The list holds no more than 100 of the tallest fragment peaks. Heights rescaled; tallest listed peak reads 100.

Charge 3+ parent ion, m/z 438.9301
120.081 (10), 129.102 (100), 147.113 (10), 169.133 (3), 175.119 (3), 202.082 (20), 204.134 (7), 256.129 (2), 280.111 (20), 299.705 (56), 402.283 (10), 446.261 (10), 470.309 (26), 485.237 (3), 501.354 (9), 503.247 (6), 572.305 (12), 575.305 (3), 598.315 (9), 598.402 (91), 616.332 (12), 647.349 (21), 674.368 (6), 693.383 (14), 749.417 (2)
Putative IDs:
1. DKSATLTPVVRK - 0.99
Modified residues: none | Molecular formula: C57H103N17O18 | Calculated monoisotopic mass: 1313.7667 Da | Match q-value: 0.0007 | Protein match: 23S rRNA (guanosine-2'-O-)-methyltransferase RlmB (rlmB, Q88DE7) | Neutral mass: 1313.768 Da | Residues whose order the peaks leave open: D1-T5, V10-R11
Annotation: 129.102 y1-H2O | 147.113 y1 | 299.705 y5++ | 402.283 y3 | 485.237 b5-H2O | 501.354 y4 | 503.247 b5 | 598.315 b6-H2O | 598.402 y5 | 616.332 b6

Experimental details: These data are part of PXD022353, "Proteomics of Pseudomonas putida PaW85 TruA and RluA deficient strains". The sample originates from Pseudomonas putida KT2440. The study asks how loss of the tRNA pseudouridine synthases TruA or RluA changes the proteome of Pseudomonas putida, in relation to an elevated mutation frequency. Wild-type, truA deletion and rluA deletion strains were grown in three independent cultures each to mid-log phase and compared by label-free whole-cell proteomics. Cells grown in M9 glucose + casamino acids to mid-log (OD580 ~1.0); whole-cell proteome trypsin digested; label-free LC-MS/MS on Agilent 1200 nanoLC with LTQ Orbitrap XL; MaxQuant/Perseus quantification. Enzyme: trypsin. Instrument used: LTQ Orbitrap XL.